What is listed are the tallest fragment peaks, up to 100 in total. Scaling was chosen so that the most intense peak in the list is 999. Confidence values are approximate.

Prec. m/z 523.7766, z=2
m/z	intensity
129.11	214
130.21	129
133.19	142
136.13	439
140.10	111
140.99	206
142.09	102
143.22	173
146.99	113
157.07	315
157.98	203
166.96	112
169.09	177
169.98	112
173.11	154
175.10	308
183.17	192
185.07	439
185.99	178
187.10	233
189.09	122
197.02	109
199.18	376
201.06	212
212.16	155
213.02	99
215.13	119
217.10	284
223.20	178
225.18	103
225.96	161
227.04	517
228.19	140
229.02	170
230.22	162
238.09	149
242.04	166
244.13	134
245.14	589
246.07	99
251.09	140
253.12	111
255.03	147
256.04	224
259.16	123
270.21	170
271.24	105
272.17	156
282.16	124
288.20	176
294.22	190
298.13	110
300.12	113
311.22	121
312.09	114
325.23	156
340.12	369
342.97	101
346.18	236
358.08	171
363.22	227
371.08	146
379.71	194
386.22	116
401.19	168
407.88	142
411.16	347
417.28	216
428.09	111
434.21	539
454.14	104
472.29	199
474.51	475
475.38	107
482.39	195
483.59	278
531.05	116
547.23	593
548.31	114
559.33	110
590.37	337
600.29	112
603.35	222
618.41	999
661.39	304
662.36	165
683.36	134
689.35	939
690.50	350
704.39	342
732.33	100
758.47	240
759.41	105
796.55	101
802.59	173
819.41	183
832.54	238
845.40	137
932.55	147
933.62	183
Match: EDLAALASTR
Reliability: 99%
Other possibilities: -
Mods: none; Precursor error: -1.7 ppm; Backbone bonds with an ion: 7 of 9; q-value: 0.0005; Protein: 5-azacytidine induced gene 1 (Predicted), isoform CRA_a (Cep131, A6HLA8); Position in protein: 428-437; Precursor neutral mass: 1045.539 Da
Fragment annotation: 157.07 = y1-H2O, 175.10 = y1, 217.10 = a2, 227.04 = b2-H2O, 245.14 = b2, 259.16 = y2-NH3, 340.12 = b3-H2O, 346.18 = y3-NH3, 358.08 = b3, 363.22 = y3, 401.19 = a4, 411.16 = b4-H2O, 434.21 = y4, 547.23 = y5, 548.31 = y5 13C, 600.29 = y6-H2O, 618.41 = y6, 689.35 = y7, 690.50 = y7 13C, 802.59 = y8

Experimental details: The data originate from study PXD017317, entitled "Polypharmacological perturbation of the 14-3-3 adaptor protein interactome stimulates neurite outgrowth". Sample source (organism): Rattus norvegicus. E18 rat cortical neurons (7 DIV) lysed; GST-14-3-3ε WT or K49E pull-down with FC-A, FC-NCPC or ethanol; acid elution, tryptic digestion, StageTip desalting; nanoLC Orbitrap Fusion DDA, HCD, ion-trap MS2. Recorded for this sample: material: cortical neuron lysate; time: 7 days in vitro; extract: GST-14-3-3 epsilon pull-down. Proteolytic enzyme: trypsin. The instrument was Orbitrap Fusion. Fragment m/z values are accurate only to about 0.5.